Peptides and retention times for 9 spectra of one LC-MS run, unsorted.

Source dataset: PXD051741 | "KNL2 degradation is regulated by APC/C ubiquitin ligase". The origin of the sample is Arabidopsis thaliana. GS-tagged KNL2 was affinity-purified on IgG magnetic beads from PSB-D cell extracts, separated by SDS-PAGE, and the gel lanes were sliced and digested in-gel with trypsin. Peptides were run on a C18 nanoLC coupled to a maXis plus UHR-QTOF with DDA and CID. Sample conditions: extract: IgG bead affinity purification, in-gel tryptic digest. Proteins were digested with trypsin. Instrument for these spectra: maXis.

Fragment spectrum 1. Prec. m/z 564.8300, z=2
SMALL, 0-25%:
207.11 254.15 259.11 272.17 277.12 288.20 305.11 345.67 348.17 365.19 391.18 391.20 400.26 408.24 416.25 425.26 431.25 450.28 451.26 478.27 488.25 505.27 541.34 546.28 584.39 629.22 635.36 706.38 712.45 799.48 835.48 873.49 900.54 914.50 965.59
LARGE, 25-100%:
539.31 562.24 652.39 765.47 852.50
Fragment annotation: 288.20: y2 | 425.26: y3 | 539.31: y4 | 652.39: y5 | 765.47: y6 | 852.50: y7 | 965.59: y8 | 408.24: y3-17 | 635.36: y5-17 | 835.48: y7-17
Proposed sequence: YLSILNHLR
Match probability: 99%
RT (min): 34.2

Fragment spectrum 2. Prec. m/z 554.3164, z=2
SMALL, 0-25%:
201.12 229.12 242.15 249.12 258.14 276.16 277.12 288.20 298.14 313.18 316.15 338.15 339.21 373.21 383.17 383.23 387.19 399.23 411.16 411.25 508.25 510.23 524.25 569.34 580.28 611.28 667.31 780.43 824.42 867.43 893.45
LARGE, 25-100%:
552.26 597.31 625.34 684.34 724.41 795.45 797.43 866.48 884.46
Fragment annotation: 288.20: y2 | 625.34: y5 | 724.41: y6 | 795.45: y7 | 866.48: y8 | 242.15: b3 | 399.23: y3-18 | 338.15: internal AHE
Proposed sequence: AGLAAVAHEIR
Match probability: 99%
RT (min): 26.7

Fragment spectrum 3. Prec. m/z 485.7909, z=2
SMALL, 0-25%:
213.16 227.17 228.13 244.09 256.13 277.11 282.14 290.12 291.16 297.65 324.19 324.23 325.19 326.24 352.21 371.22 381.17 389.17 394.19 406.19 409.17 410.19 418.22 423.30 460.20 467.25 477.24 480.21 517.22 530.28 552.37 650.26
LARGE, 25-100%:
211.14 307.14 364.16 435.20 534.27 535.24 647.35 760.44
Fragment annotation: 307.14: y2 | 364.16: y3 | 435.20: y4 | 534.27: y5 | 647.35: y6 | 760.44: y7 | 211.14: b2 | 324.23: b3 | 290.12: y2-17 | 213.16: internal IV | 227.17: internal II | 228.13: internal VAG | 326.24: internal IIV | 423.30: internal PIIV
Proposed sequence: IPIIVAGC[+57.0215]K
Match probability: 99%
RT (min): 32.6

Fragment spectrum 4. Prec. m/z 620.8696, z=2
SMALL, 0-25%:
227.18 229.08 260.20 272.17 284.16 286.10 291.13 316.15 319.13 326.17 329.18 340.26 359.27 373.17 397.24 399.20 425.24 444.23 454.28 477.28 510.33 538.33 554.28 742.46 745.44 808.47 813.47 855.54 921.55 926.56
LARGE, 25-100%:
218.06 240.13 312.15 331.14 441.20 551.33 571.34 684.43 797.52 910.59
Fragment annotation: 260.20: y2 | 359.27: y3 | 571.34: y5 | 684.43: y6 | 797.52: y7 | 910.59: y8 | 218.06: b2 | 331.14: b3 | 444.23: b4 | 312.15: internal PDV | 326.17: internal LPD | 340.26: internal LLL | 425.24: internal LPDV
Proposed sequence: GC[+57.0215]LLLLPDVLK
Match probability: 99%
RT (min): 50.6

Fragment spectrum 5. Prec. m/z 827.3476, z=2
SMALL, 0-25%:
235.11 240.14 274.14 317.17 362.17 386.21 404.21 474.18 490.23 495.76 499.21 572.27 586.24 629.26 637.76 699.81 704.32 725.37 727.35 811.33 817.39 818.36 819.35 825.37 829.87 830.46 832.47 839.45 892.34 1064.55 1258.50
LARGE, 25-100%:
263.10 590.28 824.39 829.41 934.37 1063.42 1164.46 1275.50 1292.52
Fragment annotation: 404.21: y3 | 590.28: y5 | 704.32: y6 | 819.35: y7 | 934.37: y8 | 1063.42: y9 | 1164.46: y10 | 1292.52: y11 | 263.10: b2 | 362.17: b3 | 490.23: b4 | 386.21: y3-18 | 572.27: y5-18 | 1275.50: y11-17 | 637.76: y11-18^2 | 235.11: a2 | 474.18: internal QTED
Proposed sequence: DFVQTEDDNGEEQK
Match probability: 99%
RT (min): 28.7

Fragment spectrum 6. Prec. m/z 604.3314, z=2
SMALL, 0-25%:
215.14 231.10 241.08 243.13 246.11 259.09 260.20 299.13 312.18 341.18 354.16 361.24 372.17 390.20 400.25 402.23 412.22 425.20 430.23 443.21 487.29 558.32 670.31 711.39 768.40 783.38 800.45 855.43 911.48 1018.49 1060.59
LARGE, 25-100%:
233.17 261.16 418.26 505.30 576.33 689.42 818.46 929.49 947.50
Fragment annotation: 260.20: y2 | 361.24: y3 | 418.26: y4 | 505.30: y5 | 576.33: y6 | 689.42: y7 | 818.46: y8 | 947.50: y9 | 1060.59: y10 | 261.16: b2 | 390.20: b3 | 400.25: y4-18 | 487.29: y5-18 | 558.32: y6-18 | 800.45: y8-18 | 929.49: y9-18 | 233.17: a2 | 215.14: internal TL | 231.10: internal EE-28 | 241.08: internal EE-18 | 243.13: internal LE | 246.11: internal SGT | 259.09: internal EE | 354.16: internal LEE-18 | 372.17: internal LEE | 443.21: internal EELA
Proposed sequence: FLEELASGTLK
Match probability: 99%
RT (min): 42.3

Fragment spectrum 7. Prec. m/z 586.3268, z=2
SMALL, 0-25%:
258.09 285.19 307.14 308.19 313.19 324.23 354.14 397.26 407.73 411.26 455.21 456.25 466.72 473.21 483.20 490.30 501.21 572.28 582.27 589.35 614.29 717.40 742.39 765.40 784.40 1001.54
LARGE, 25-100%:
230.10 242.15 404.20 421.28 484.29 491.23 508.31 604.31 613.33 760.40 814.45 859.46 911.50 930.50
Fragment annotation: 397.26: y3 | 484.29: y4 | 613.33: y5 | 760.40: y6 | 859.46: y7 | 930.50: y8 | 1001.54: y9 | 242.15: b3 | 313.19: b4 | 742.39: y6-18 | 285.19: a4 | 354.14: internal ESH | 501.21: internal FESH
Proposed sequence: GLAAVFESHLK
Match probability: 99%
RT (min): 34.8

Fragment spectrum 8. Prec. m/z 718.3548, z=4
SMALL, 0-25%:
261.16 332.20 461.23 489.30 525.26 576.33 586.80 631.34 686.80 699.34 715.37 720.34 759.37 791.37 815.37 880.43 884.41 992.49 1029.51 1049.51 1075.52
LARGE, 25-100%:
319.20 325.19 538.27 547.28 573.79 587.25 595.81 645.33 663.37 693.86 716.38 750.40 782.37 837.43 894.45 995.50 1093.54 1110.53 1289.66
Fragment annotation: 319.20: y3 | 489.30: y5 | 576.33: y6 | 663.37: y7 | 750.40: y8 | 837.43: y9 | 894.45: y10 | 995.50: y11 | 1110.53: y12 | 791.37: y16^2 | 261.16: b2 | 332.20: b3 | 461.23: b8^2 | 992.49: b9 | 1093.54: b10 | 547.28: b10^2 | 595.81: b11^2 | 1289.66: b12 | 645.33: b12^2 | 693.86: b13^2 | 782.37: y16-18^2 | 880.43: y18-18^2 | 1075.52: b10-18 | 538.27: b10-18^2 | 586.80: b11-18^2 | 325.19: internal PIN | 587.25: internal PINM[+15.9949]D
Proposed sequence: LFAIHHDSATPVPINM[+15.9949]DTGSSSSGITAK
Match probability: 99%
RT (min): 33.6

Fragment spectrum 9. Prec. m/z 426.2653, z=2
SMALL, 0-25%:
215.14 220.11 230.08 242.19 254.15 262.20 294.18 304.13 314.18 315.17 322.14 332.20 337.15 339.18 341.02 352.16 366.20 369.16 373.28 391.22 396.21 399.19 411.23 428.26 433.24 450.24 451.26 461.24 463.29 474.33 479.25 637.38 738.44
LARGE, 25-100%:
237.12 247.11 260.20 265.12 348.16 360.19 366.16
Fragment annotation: 260.20: y2 | 373.28: y3 | 474.33: y4 | 637.38: y5 | 738.44: y6 | 215.14: b2 | 479.25: b4 | 242.19: y2-18 | 360.19: b3-18 | 461.24: b4-18 | 451.26: a4 | 348.16: internal TYT-18 | 366.16: internal TYT
Proposed sequence: ITYTLIK
Match probability: 99%
RT (min): 31.8